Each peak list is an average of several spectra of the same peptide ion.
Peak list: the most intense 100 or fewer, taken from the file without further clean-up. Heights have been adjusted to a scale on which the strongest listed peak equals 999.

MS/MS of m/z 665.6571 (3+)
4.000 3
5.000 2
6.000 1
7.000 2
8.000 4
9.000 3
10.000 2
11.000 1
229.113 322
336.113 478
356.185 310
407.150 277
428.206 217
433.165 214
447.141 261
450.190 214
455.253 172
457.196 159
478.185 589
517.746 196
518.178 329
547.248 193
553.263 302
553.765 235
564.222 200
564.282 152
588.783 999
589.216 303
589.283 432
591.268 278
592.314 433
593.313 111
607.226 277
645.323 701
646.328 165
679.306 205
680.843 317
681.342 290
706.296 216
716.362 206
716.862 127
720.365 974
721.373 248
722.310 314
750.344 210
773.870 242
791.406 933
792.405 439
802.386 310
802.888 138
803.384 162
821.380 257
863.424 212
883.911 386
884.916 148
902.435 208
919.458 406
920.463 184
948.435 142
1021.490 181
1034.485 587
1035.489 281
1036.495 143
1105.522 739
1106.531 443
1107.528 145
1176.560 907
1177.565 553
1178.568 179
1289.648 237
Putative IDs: {"VEYGDAAIAADQAGAHVISH": 0.99}
Matched intensity: 76%; Bonds covered: 16 of 19; Residues whose order the peaks leave open: G14-A15, I18-H20
Peak identities: 229.113: b(2), 336.113: internal YGD, 356.185: y(3), 407.150: internal YGDA, 455.253: y(4), 517.746: y(10)^2+, 553.263: y(11)^2+, 553.765: y(11)^2+ iso1, 564.222: b(5), 588.783: y(12)^2+, 589.283: y(12)^2+ iso1, 592.314: y(5), 593.313: y(5) iso1, 645.323: y(13)^2+, 680.843: y(14)^2+, 681.342: y(14)^2+ iso1, 706.296: b(7), 716.362: y(15)^2+, 716.862: y(15)^2+ iso1, 720.365: y(7), 721.373: y(7) iso1, 773.870: y(16)^2+, 791.406: y(8), 792.405: y(8) iso1, 802.386: y(17)^2+, 802.888: y(17)^2+ iso1, 803.384: y(17)^2+ iso2, 883.911: y(18)^2+, 902.435: y(9)-NH3, 919.458: y(9), 920.463: y(9) iso1, 948.435: y(19)^2+, 1034.485: y(10), 1035.489: y(10) iso1, 1036.495: y(10) iso2, 1105.522: y(11), 1106.531: y(11) iso1, 1107.528: y(11) iso2, 1176.560: y(12), 1177.565: y(12) iso1, 1178.568: y(12) iso2, 1289.648: y(13)

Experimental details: The material is from Zea mays. Note that fragmentation was by CID.